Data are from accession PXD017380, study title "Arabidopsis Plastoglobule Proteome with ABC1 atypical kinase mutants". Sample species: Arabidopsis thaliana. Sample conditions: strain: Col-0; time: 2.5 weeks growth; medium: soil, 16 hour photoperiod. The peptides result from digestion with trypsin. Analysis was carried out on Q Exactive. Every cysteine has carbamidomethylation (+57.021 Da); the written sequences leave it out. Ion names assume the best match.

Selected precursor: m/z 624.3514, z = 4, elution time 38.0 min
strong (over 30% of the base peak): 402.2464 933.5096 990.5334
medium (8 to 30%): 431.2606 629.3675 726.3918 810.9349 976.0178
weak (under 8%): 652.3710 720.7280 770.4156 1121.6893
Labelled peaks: y4 402.2464; y6 629.3675; y18^2 976.0178; y20^3 726.3918; b4 431.2606; b17^2 933.5096; b18^2 990.5334; b15-H2O^2 810.9349
Proposed peptide: GLFIIDKEGVIQHSTINNLGIGR (prob. 90%)
Formula: C111H184N32O33 | Share of listed intensity explained: 89% | Bonds covered: 6 of 22 | Precursor neutral mass: 2493.376 Da | Order not shown by the fragments: G1-F3, D6-N17, G20-R23